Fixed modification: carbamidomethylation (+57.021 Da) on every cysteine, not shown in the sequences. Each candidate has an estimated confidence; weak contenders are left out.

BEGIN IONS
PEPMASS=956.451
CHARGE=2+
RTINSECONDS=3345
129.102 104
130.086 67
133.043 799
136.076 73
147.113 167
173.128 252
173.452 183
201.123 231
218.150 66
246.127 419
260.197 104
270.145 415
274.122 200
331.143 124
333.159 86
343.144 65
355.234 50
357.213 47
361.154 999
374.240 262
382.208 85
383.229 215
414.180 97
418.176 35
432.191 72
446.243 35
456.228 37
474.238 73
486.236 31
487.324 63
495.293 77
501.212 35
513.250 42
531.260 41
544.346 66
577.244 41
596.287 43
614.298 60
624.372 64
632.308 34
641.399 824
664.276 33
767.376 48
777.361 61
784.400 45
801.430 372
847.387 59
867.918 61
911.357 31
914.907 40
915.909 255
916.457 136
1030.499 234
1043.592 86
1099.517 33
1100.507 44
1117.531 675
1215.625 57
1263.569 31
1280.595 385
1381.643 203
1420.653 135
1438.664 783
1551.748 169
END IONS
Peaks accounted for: 361.154 (b(3)), 641.399 (y(6)), 133.043 (immonium C(cam)), 1438.664 (y(13)), 1117.531 (y(10)), 246.127 (internal LC-CO), 1280.595 (y(11)), 801.430 (y(7)), 374.240 (y(3)), 173.128 (a(2)), 1030.499 (y(9)), 201.123 (b(2)), 1381.643 (y(12)), 274.122 (internal LC), 1551.748 (y(14)), 147.113 (y(1)), 916.457 (y(8)), 1420.653 (y(13)-H2O), 331.143 (internal CIG), 260.197 (y(2)), 129.102 (y(1)-H2O), 333.159 (a(3)), 382.208 (internal PGLN), 495.293 (internal PGLNI), 474.238 (b(4)), 136.076 (immonium Y), 432.191 (internal CIGT), 130.086 (y(1)-NH3), 544.346 (y(5)), 343.144 (b(3)-H2O), 624.372 (y(6)-NH3), 487.324 (y(4)), 777.361 (b(7)-H2O), 614.298 (b(6)-H2O), 847.387 (y(15)-H2O²⁺), 767.376 (y(14)-H2O²⁺), 357.213 (y(3)-NH3), 784.400 (y(7)-NH3), 1100.507 (y(10)-NH3), 513.250 (b(5)-H2O), 531.260 (b(5)), 456.228 (b(4)-H2O), 446.243 (a(4)), 632.308 (b(6)), 1099.517 (y(10)-H2O), 1263.569 (y(11)-NH3)
Peptide: SLCIGTYSNDCPGLNIK
Estimated probability: 99%
Also possible: none
Chemical formula: C80H130N22O28S2 | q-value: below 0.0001 | Taxon: Sulfurospirillum multivorans

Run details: The study covers Sulfurospirillum multivorans and Sulfurospirillum cavolei NBRC 109482. Sample details: material: cells; extract: crude extract, short SDS gel cleanup. Enzyme used for proteolysis: trypsin. Recorded with HCD fragmentation (instrument: Orbitrap Fusion).